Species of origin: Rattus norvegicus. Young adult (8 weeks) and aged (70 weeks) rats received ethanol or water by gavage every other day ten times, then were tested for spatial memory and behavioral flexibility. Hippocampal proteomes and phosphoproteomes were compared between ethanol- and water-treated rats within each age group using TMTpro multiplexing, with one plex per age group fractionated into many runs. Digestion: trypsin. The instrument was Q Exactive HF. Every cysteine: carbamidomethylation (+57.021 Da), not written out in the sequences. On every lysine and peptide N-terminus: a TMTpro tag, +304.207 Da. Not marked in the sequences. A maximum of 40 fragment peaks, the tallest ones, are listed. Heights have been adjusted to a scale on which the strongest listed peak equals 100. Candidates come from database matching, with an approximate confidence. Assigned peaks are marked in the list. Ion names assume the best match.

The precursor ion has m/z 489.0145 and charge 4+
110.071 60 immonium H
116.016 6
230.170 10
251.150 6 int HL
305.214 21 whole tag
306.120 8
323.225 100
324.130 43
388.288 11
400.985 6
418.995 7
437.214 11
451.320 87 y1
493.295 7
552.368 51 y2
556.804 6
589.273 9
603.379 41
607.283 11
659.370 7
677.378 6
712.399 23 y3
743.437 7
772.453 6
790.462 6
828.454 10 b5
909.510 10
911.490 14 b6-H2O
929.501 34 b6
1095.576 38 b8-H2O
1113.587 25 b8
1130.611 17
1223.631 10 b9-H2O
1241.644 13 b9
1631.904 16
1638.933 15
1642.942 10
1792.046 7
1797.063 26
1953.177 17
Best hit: DAHLSTPSQCTK
ID confidence: 99%
PTMs: only the fixed ones
Matched intensity: 48%
Source protein: Calcium-activated potassium channel subunit alpha-1 (Kcnma1, Q62976)
Organism: Rattus norvegicus
Observed mass: 1952.029 Da